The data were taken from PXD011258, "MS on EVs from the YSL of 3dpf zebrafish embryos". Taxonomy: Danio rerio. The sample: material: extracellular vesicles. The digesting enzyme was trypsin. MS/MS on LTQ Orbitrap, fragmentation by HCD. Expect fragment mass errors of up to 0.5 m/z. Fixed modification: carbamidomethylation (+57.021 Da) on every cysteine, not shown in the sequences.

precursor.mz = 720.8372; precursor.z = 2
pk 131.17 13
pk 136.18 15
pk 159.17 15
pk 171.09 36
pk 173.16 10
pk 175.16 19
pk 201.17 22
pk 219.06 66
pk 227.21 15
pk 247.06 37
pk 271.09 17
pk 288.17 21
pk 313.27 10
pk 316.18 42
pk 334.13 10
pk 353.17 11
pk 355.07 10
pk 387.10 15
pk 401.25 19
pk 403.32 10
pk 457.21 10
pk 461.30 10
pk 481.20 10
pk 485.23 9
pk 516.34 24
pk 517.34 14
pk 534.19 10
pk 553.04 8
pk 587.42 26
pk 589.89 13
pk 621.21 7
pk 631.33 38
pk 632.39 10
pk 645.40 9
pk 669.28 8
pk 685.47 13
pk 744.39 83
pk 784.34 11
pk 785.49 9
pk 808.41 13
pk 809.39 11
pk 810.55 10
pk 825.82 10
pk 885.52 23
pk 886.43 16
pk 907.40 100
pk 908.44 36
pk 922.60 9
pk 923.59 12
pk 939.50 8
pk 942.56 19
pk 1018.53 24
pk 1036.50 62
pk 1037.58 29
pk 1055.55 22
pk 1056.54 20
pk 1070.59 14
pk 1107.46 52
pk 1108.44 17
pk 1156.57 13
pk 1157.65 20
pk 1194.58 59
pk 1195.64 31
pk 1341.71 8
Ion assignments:
y1 175.16
y2 288.17
y3 401.25
y4 516.34
y5 631.33
y6 744.39
y7 907.40
y8 1036.50
y9 1107.46
y10 1194.58
b2 247.06
b3 334.13
b5 534.19
y2-NH3 271.09
y8-H2O 1018.53
b3-H2O 316.18
b4-H2O 387.10
a2 219.06
a6 669.28
immonium Y 136.18
y5 M+1 632.39
y7 M+1 908.44
y8 M+1 1037.58
y9 M+1 1108.44
y10 M+1 1195.64
Suggested sequence: DMSAEYLDDILR 99%
Mods: none
Molecular formula: C61H97N15O23S
Calculated mass: 1439.6602 Da
Precursor error: -0.3 ppm
Share of listed intensity explained: 61%
Backbone bonds with an ion: 10 of 11
Species: Danio rerio
Observed mass: 1439.660 Da